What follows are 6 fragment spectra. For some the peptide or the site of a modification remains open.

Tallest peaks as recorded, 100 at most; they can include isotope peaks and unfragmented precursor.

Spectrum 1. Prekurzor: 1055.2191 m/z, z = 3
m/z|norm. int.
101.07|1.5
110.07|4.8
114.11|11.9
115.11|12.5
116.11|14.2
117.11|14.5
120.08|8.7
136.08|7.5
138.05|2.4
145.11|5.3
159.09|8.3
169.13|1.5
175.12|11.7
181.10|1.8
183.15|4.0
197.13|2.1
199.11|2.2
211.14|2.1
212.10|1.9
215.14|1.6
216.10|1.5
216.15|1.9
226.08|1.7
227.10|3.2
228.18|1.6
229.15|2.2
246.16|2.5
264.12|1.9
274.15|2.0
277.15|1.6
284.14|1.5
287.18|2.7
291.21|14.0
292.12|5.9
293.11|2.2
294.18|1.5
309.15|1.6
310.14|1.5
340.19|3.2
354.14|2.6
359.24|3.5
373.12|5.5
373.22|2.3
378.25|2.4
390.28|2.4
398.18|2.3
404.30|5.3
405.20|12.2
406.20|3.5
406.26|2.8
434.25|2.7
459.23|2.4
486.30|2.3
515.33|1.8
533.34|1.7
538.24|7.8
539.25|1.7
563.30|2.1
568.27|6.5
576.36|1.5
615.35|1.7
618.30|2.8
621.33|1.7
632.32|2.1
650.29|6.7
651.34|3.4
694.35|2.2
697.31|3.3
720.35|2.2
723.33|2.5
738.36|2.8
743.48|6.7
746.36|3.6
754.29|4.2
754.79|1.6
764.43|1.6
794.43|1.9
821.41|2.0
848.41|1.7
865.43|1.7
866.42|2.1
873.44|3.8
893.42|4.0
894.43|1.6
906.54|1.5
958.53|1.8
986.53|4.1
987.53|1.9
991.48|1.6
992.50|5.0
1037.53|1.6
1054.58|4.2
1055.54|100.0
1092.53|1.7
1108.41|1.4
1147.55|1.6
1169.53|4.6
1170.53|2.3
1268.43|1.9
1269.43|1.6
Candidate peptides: {"[iTRAQ4plex]-NFPDQFVPITEPTQPETIAVMSWVK[iTRAQ4plex] selected as M+1": "90%"}
Formula: C141[13C]6H224N32[15N]2O41S
Organism: Mus musculus
Peaks accounted for:
imm Q	101.07
reporter ion	114.11
reporter ion	115.11
reporter ion	116.11
reporter ion	117.11
imm F	120.08
intact tag	145.11
imm W	159.09
y(1)	291.21
y(2)	390.28
y(3)	576.36
b(4)	618.30
b(5)	746.36
y(5)	794.43
a(6)	865.43
b(6)	893.42
b(6) M+1	894.43
b(7)	992.50

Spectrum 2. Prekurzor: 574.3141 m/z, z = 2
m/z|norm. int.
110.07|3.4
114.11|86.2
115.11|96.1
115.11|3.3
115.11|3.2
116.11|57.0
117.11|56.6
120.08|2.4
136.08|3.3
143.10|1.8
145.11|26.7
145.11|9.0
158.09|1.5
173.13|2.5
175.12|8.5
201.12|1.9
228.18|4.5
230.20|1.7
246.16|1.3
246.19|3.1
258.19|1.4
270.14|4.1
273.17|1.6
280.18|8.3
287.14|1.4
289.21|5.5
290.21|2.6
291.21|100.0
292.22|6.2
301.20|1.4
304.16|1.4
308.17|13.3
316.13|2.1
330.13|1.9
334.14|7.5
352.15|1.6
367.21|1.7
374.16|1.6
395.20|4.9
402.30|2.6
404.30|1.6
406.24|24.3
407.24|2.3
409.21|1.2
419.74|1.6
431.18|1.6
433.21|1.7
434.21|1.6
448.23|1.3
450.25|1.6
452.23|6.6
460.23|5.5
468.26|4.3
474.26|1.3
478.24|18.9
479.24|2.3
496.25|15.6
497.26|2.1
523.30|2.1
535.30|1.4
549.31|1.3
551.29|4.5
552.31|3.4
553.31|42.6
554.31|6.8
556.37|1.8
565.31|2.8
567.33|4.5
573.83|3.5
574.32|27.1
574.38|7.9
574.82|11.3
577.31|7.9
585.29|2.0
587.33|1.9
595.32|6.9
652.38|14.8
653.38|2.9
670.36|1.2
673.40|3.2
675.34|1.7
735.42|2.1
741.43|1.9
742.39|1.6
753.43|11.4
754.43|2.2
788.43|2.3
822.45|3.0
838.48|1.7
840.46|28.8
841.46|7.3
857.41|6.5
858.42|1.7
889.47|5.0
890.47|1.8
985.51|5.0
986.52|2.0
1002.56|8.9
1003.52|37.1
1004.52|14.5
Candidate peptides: {"[iTRAQ4plex]-YSTVFDK[iTRAQ4plex]": "99%"}
Formula: C48[13C]6H82N10[15N]2O15
Organism: Bos taurus
Peaks accounted for:
reporter ion	114.11
reporter ion	115.11
reporter ion	115.11
reporter ion	115.11
reporter ion	116.11
reporter ion	117.11
imm F	120.08
imm Y	136.08
intact tag	145.11
internal TV-CO	173.13
internal TV	201.12
a(1)	280.18
y(1)	291.21
y(1) M+1	292.22
b(1)	308.17
a(2)	367.21
b(2)	395.20
y(2)	406.24
y(2) M+1	407.24
a(3)	468.26
b(3)-H2O	478.24
b(3)-H2O M+1	479.24
b(3)	496.25
b(3) M+1	497.26
y(3)-H2O	535.30
y(3)	553.31
y(3) M+1	554.31
parent-H2O++	565.31
a(4)	567.33
parent++	574.32
parent++ M+1	574.82
b(4)-H2O	577.31
b(4)	595.32
y(4)	652.38
y(4) M+1	653.38
y(5)-H2O	735.42
b(5)	742.39
y(5)	753.43
y(5) M+1	754.43
y(6)-H2O	822.45
y(6)	840.46
y(6) M+1	841.46
b(6)	857.41
b(6) M+1	858.42

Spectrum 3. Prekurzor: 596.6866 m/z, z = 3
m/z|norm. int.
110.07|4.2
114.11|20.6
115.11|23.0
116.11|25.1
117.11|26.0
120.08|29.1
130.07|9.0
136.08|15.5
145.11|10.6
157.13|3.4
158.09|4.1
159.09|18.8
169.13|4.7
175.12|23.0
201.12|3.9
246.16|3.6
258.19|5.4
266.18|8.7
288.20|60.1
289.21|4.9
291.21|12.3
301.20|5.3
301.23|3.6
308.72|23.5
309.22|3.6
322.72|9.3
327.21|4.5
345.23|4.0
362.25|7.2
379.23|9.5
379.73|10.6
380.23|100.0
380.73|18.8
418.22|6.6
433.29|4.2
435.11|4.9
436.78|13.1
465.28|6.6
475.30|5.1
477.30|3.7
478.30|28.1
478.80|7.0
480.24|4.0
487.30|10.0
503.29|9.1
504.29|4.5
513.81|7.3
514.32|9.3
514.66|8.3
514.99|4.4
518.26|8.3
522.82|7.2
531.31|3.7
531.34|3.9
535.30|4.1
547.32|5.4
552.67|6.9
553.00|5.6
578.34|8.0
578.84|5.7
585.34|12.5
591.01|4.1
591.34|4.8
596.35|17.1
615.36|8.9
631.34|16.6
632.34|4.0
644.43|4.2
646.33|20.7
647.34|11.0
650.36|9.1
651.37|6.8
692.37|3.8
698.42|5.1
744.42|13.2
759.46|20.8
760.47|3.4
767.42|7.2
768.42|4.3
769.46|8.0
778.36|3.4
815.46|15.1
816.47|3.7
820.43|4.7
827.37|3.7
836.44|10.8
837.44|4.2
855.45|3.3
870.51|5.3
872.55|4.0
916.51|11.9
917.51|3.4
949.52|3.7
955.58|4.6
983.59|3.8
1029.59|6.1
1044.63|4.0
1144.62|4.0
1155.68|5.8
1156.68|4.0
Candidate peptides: {"[iTRAQ4plex]-K[iTRAQ4plex]NIDLTAIIS[Formyl]DLR": "90%"}
Formula: C73[13C]6H138N20[15N]2O24
Organism: Mus musculus
Peaks accounted for:
reporter ion	114.11
reporter ion	115.11
reporter ion	116.11
reporter ion	117.11
intact tag	145.11
y(1)-NH3	158.09
y(1)	175.12
b(2)++	266.18
y(2)	288.20
y(2) M+1	289.21
b(3)++	322.72
b(4)++	380.23
b(4)++ M+1	380.73
b(5)++	436.78
b(6)-H2O++	478.30
b(6)-H2O++ M+1	478.80
b(6)++	487.30
b(7)-H2O++	513.81
b(2)-NH3	514.32
y(4)	518.26
b(7)++	522.82
b(2)	531.34
parent-NH3+++	591.01
parent-NH3+++ M+1	591.34
y(5)	631.34
y(5) M+1	632.34
b(3)	644.43
y(6)	744.42
b(4)	759.46
b(4) M+1	760.47
y(7)	815.46
y(7) M+1	816.47
b(5)	872.55
y(8)	916.51
y(8) M+1	917.51
b(6)-H2O	955.58
y(9)	1029.59
b(7)	1044.63
y(10)	1144.62

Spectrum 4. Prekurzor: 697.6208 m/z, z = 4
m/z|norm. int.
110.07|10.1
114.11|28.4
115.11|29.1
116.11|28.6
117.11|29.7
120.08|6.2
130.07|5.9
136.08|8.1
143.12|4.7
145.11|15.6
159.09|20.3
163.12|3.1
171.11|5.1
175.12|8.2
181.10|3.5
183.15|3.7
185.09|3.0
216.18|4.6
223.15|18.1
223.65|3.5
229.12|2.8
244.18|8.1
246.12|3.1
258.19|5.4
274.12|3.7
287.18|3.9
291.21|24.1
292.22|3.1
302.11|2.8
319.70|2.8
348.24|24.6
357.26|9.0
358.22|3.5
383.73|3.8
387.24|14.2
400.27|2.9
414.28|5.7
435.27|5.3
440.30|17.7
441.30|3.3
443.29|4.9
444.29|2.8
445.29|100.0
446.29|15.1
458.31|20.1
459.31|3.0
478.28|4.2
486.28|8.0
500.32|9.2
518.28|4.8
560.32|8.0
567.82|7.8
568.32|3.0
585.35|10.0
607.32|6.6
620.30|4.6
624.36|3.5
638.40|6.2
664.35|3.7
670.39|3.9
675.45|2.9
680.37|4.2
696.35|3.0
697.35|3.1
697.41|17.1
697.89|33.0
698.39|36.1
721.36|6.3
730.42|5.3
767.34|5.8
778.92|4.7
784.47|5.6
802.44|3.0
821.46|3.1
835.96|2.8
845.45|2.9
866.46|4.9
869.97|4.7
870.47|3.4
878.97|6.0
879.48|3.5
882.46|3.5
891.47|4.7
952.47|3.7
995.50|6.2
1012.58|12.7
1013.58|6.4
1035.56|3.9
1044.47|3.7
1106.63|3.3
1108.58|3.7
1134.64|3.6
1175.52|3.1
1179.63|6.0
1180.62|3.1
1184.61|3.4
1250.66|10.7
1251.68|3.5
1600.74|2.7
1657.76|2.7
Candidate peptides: {"[iTRAQ4plex]-VLTPTQVMN[Deamidated]RPSSISWDGLDPGK[iTRAQ4plex]": "90%"}
Formula: C117[13C]6H199N31[15N]2O38S
Organism: Mus musculus
Peaks accounted for:
reporter ion	114.11
reporter ion	115.11
reporter ion	116.11
reporter ion	117.11
internal GL-CO	143.12
intact tag	145.11
imm W	159.09
internal GL	171.11
internal PS	185.09
a(1)	216.18
y(3)++	223.15
y(3)++ M+1	223.65
internal LD	229.12
b(1)	244.18
internal SW-CO	246.12
internal SW	274.12
y(1)	291.21
y(1) M+1	292.22
internal WD	302.11
y(2)	348.24
b(2)	357.26
b(3)-H2O	440.30
b(3)-H2O M+1	441.30
y(3)	445.29
y(3) M+1	446.29
b(3)	458.31
b(3) M+1	459.31
y(4)	560.32
y(10)-H2O++	607.32
b(5)-H2O	638.40
y(6)	730.42
b(13)++	778.92
b(6)	784.47
y(7)	845.45
b(15)-H2O++	869.97
b(15)-H2O++ M+1	870.47
b(15)++	878.97
b(15)++ M+1	879.48

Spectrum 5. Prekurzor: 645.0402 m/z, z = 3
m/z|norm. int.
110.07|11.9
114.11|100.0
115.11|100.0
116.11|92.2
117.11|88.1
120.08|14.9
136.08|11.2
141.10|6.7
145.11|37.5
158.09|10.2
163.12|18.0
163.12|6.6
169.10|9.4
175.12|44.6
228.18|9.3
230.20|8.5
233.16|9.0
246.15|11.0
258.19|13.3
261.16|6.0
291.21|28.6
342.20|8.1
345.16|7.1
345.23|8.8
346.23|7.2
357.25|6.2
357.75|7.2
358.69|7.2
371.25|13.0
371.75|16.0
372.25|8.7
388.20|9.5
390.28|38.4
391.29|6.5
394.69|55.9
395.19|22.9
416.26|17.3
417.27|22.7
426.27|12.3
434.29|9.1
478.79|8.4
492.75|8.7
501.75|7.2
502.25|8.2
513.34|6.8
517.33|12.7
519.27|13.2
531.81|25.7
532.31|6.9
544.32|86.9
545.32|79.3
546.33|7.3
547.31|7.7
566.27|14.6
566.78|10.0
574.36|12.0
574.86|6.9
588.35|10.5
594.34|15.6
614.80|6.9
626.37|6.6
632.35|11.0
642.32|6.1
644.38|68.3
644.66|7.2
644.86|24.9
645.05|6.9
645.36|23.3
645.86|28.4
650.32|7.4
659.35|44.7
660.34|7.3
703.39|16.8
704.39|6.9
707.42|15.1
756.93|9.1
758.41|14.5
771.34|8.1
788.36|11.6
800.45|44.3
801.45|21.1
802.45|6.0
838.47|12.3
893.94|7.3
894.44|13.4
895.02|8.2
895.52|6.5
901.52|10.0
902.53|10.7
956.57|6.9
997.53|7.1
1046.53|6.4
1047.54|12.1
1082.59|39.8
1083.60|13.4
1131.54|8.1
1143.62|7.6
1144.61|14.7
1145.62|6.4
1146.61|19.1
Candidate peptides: {"[iTRAQ4plex]-LYTGK[iTRAQ4plex]PNLVN[Deamidated]GLQAR": "99%"}
Formula: C81[13C]6H145N23[15N]2O24
Organism: Mus musculus
Peaks accounted for:
reporter ion	114.11
reporter ion	115.11
reporter ion	116.11
reporter ion	117.11
imm Y	136.08
intact tag	145.11
y(1)-NH3	158.09
y(1)	175.12
a(1)	230.20
y(2)	246.15
b(1)	258.19
b(5)++	426.27
b(7)++	531.81
b(7)++ M+1	532.31
y(5)	544.32
b(8)++	588.35
internal YTGK[iTRAQ4plex]	594.34
y(6)-NH3	642.32
y(6)	659.35
y(13)++	756.93
y(7)	758.41
y(14)++	838.47
y(10)	1082.59
y(10) M+1	1083.60

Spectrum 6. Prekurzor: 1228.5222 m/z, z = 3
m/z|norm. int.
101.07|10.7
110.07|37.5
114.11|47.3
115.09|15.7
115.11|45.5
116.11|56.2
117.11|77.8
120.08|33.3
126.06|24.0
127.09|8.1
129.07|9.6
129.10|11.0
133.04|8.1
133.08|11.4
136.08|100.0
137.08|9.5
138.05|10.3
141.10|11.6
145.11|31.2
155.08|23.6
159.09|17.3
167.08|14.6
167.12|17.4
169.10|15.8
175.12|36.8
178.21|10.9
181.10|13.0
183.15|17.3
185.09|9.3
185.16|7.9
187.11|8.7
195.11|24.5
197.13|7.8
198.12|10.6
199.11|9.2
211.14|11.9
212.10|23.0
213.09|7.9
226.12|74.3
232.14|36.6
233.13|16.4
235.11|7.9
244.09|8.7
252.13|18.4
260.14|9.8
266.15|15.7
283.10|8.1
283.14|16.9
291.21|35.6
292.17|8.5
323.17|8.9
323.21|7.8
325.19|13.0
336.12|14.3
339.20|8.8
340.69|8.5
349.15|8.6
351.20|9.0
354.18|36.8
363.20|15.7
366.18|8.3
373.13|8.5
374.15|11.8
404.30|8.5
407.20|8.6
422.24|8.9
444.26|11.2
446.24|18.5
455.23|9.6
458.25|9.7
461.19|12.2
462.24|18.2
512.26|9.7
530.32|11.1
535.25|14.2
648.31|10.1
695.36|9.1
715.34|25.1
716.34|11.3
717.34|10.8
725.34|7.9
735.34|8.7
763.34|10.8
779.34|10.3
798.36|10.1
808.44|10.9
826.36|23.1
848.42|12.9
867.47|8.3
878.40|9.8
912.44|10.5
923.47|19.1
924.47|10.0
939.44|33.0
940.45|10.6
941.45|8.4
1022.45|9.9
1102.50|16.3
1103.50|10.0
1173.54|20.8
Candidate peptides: {"[iTRAQ4plex]-DFTGTC[Carbamidomethyl]IYAYGDYVFYIC[Carbamidomethyl]NEGSYPM[Oxidation]STDGR selected as M+1": "70%", "[iTRAQ4plex]-DFTGTC[Carbamidomethyl]IYAYGDYVFYIC[Carbamidomethyl]NEGSYP[Oxidation]MSTDGR selected as M+1": "10%", "[iTRAQ4plex]-DFTGTC[Carbamidomethyl]IYAYGDYVFYIC[Carbamidomethyl]N[Deamidated]EGSYPM[Oxidation]STDGR": "5%"}
Organism: Mus musculus
Peaks accounted for for the leading candidate:
reporter ion	114.11
reporter ion	115.11
reporter ion	116.11
reporter ion	117.11
imm F	120.08
imm C(cam)	133.04
imm Y	136.08
imm Y M+1	137.08
intact tag	145.11
y(1)	175.12
y(2)	232.14
b(1)	260.14
internal YGD	336.12
internal FTGT	407.20
y(5)	535.25
b(5)-H2O	648.31
y(7)-CH4SO	715.34
y(7)-CH4SO M+1	716.34
y(7)	779.34
a(6)	798.36
b(6)	826.36
y(8)-CH4SO	878.40
b(7)	939.44
y(10)-CH4SO	1022.45
b(8)	1102.50
b(8) M+1	1103.50
b(9)	1173.54

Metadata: Origin (species): Mus musculus. The enzyme used for digestion was trypsin. The measurements were made on Q Exactive.